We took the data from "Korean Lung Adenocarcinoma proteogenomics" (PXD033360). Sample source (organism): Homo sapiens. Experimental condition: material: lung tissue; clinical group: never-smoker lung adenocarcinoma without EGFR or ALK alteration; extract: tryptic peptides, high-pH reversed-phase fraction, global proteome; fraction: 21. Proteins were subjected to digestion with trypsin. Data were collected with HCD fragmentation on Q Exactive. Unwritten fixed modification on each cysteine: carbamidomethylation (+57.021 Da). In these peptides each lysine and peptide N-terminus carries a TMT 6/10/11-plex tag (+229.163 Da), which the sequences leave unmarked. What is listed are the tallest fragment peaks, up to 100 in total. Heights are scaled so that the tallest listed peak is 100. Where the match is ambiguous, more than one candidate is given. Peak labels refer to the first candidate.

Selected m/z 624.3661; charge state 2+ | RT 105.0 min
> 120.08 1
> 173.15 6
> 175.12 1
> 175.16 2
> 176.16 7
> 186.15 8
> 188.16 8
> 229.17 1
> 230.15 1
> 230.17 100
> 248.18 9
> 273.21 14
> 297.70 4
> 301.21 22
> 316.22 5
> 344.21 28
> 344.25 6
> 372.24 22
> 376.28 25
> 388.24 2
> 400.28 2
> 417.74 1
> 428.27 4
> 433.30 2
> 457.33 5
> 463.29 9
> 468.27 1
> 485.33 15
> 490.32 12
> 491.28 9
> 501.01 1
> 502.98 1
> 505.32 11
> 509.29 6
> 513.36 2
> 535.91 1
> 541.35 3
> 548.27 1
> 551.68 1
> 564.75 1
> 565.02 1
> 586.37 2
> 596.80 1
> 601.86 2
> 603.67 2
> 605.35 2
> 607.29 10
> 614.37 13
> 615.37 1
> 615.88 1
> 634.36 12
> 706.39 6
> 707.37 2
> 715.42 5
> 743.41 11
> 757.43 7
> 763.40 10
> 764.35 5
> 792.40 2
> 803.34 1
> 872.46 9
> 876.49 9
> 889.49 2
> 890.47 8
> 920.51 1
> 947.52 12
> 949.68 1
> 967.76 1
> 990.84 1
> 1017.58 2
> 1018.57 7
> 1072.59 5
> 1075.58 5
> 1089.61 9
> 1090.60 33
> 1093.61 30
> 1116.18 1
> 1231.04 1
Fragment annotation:
  230.17 tag ion
  376.28 y1
  301.21 b1
  372.24 b2
  485.33 b3
  273.21 a1
  614.37 b4
  634.36 y3
  947.52 y6
  505.32 y2
  743.41 b5
  763.40 y4
  876.49 y5
  872.46 b6
  344.25 a2
  715.42 a5
  457.33 a3
  586.37 a4
  615.37 precursor-H2O²⁺
Sequence: AALEEEK
Assignment confidence: 0.99
Could also be: none found
Formula: C49[13C]8H96N10[15N]2O18
Error: +0.1 ppm
Share of listed intensity explained: 51%
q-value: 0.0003
Source protein: NF-X1-type zinc finger protein NFXL1 (NFXL1, Q6ZNB6)
Organism: Homo sapiens
Neutral mass: 1246.718 Da
Residues the ladder does not order: none